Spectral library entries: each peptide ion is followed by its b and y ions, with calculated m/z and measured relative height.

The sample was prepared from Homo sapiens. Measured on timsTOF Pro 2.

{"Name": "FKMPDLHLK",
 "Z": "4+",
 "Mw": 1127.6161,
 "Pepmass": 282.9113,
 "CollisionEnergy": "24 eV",
 "mass": [276.171, 397.256, 407.211, 625.367, 722.420],
 "rel_int": [570, 999, 493, 147, 269],
 "ion": ["b2", "y3", "b3", "y5", "y6"]}

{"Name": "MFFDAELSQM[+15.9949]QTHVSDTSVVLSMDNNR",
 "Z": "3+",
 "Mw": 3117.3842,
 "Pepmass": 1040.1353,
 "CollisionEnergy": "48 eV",
 "mass": [279.116, 403.205, 426.185, 518.232, 541.212, 612.249, 649.272, 736.304, 741.291, 837.399, 841.371, 849.388, 854.375, 941.407, 942.401, 948.457, 951.952, 1085.975, 1089.499, 1133.015, 1134.557, 1135.509, 1189.557, 1192.051, 1235.605, 1254.079, 1289.597, 1347.111, 1350.632, 1420.645, 1437.664, 1536.732],
 "rel_int": [512, 159, 256, 335, 525, 480, 183, 325, 252, 176, 273, 308, 249, 149, 235, 200, 387, 245, 315, 999, 360, 156, 283, 200, 83, 463, 543, 166, 138, 304, 221, 187],
 "ion": ["b2", "y3", "b3", "y4", "b4", "b5", "y5", "y6", "b6", "y15 2+", "b14 2+", "y7", "b7", "b8", "b16 2+", "y8", "y17 2+", "b19 2+", "y19 2+", "y20 2+", "y10", "b20 2+", "y21 2+", "b21 2+", "y11", "y22 2+", "y23 2+", "y24 2+", "y12", "y25 2+", "y13", "y14"]}

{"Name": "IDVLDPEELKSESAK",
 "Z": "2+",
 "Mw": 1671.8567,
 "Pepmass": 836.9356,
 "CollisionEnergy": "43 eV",
 "mass": [328.187, 441.271, 556.298, 649.352, 762.436, 782.393, 891.478, 1117.573, 1232.600, 1345.685],
 "rel_int": [856, 968, 581, 999, 764, 601, 387, 795, 418, 357],
 "ion": ["b3", "b4", "b5", "y6", "y7", "b7", "y8", "y10", "y11", "y12"]}